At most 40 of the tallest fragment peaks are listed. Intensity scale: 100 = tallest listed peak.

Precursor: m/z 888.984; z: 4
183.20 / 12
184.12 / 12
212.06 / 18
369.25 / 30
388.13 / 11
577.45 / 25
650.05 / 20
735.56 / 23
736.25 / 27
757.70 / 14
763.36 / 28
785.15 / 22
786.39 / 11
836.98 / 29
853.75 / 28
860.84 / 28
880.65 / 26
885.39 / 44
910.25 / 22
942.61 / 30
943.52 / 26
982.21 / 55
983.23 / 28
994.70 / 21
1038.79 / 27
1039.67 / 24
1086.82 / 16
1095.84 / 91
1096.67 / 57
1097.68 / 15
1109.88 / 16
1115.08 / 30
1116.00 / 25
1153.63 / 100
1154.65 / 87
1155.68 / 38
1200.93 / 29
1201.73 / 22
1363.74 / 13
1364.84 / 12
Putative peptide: KLLEGEETRFSTGGLSISGLNPLPNPSYLLPPR
Match confidence: highly likely
Chemical formula: C160H258N42O49
Calculated monoisotopic mass: 3551.8988 Da
Explained intensity: 53%
Bond coverage: 10 of 32
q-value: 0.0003
Protein: Alpha-internexin (Ina, P46660)
Measured neutral mass: 3551.907 Da
Fragment matches: y3 (369.25), y5-H2O or y10(2+) (577.45), b22(3+) (763.36), b16(2+) (853.75), y25(3+) (885.39), b17(2+) (910.25), y8 (942.61), b19(2+) (982.21), b20(2+) (1038.79), b21-H2O(2+) (1086.82), b21(2+) (1095.84), y10 (1153.63), y10+i (1154.65), b23(2+) (1200.93), y12 (1363.74), y12+i (1364.84)

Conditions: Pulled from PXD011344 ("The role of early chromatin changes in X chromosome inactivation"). Taxonomy: Mus musculus. Experimental condition: strain: TX1072 female embryonic stem cell line or derived clone; material: embryonic stem cell nuclear extract; extract: anti-FLAG immunoprecipitation, on-bead digest. The proteins were cleaved with trypsin. Fragment spectra were generated by HCD and measured on Orbitrap Fusion. Expect fragment mass errors of up to 0.5 m/z.